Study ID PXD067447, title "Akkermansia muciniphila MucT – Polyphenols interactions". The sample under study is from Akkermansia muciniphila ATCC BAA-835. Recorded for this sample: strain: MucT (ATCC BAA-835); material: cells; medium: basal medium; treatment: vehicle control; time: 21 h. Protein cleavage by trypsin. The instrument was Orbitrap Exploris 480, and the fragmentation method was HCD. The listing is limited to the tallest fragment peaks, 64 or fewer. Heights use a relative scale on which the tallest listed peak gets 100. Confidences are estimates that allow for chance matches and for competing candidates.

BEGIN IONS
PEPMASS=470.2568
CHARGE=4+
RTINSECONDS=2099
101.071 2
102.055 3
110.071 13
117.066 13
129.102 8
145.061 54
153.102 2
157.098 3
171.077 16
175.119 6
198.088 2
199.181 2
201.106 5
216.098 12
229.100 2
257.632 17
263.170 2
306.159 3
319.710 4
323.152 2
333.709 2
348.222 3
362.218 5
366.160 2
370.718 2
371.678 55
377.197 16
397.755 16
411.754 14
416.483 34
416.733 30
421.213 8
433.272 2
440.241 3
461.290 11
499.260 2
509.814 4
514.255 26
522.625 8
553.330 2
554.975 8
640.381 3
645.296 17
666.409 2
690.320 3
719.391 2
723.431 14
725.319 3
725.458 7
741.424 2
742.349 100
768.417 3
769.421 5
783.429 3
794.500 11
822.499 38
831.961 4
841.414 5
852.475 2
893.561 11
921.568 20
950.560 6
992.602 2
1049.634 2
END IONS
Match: SGAPWRLLGVVPMHAMR
Est. probability: 99%
PTMs: none; Elemental formula: C84H136N26O19S2; Calculated mass: 1876.9916 Da; Precursor error: +3.4 ppm; Explained intensity: 70%; Bond coverage: 12 of 16; Precursor neutral mass: 1876.998 Da
Identified fragments:
- 175.119: y1
- 306.159: y2
- 377.197: y3
- 514.255: y4
- 257.632: y4++
- 645.296: y5
- 323.152: y5++
- 742.349: y6
- 371.678: y6++
- 841.414: y7
- 421.213: y7++
- 499.260: y9++
- 783.429: y13++
- 522.625: y13+++
- 831.961: y14++
- 554.975: y14+++
- 416.483: y14++++
- 145.061: b2
- 216.098: b3
- 768.417: b7
- 725.319: y6-NH3
- 198.088: b3-H2O
- 117.066: a2
- 129.102: int(GV-CO)
- 157.098: int(GV)
- 201.106: int(PM-CO)
- 229.100: int(PM)
- 366.160: int(PMH)
- 440.241: int(PWR)
- 666.409: int(PWRLL)
- 723.431: int(PWRLLG)
- 110.071: imm(H)
- 416.733: y14++++ iso1